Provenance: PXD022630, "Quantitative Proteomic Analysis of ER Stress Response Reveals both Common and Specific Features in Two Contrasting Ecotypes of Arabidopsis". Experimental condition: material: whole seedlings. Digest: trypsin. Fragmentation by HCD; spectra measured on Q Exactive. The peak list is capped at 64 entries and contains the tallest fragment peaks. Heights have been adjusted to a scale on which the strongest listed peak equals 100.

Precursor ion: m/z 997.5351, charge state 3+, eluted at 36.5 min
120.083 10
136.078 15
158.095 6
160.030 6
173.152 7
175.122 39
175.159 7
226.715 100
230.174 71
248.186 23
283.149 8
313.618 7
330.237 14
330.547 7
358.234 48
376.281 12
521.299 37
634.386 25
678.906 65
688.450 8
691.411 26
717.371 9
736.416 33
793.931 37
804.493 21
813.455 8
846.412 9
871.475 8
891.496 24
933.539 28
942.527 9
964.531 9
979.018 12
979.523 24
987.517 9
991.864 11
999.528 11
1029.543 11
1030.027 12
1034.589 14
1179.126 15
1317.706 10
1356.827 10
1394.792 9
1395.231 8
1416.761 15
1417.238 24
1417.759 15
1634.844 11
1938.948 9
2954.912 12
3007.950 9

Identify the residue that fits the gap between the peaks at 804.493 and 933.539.
The gap amounts to 129.046; the matching residue is glutamate (E) at residue mass 129.043.

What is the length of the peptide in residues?
The peptide has 23 residues.

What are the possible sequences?
[TMT6plex]-QYLGLETPASDDDK[TMT6plex]GALSSVFYR, firm

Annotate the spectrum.
230.174 is intact tag; 678.906 is y10++; 358.234 is b1; 175.122 is y1; 793.931 is y12++; 521.299 is b2; 736.416 is y11++; 933.539 is b6; 691.411 is b4; 634.386 is b3; 979.523 is y16++ isotope; 804.493 is b5; 1179.126 is y20++; 136.078 is immonium Y; 1034.589 is b7; 330.237 is a1; 1030.027 is y17++ isotope; 979.018 is y16++; 999.528 is y9; 1029.543 is y17++; 991.864 is precursor-NH3+++; 120.083 is immonium F; 1356.827 is y10; 942.527 is y8; 987.517 is b14-H2O++; 871.475 is y7; 158.095 is y1-NH3